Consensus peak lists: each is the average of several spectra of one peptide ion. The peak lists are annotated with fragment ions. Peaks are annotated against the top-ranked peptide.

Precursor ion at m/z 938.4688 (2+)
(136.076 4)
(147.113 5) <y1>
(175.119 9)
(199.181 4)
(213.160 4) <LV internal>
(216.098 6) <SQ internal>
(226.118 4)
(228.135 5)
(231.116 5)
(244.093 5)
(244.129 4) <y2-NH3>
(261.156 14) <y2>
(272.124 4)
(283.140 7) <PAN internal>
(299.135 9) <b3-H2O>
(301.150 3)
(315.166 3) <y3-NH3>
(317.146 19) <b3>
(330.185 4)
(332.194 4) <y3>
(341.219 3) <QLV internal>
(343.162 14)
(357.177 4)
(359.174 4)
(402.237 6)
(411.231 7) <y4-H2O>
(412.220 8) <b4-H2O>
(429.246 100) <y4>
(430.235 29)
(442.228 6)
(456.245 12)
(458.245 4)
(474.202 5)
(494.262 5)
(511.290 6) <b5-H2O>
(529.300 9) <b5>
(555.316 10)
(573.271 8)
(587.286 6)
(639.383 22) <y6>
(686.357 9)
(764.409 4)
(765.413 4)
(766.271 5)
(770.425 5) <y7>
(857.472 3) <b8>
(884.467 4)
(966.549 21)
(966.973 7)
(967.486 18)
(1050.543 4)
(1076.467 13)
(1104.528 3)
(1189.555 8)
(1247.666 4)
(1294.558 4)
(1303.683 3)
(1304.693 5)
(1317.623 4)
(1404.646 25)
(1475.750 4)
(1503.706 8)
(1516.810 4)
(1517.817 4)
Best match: TSQLVSQIC[+15.9949]N[+15.9949]MPIPANK
Match probability: 99%
Mods: oxidation on C9 and oxidation on N10; Chemical formula: C78H134N22O27S2; Monoisotopic mass: 1874.9230 Da; Protein: 2-isopropylmalate synthase (leuA, P09151); Organism: Escherichia coli

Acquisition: The sample was taken from Escherichia coli. Fragmentation method: HCD.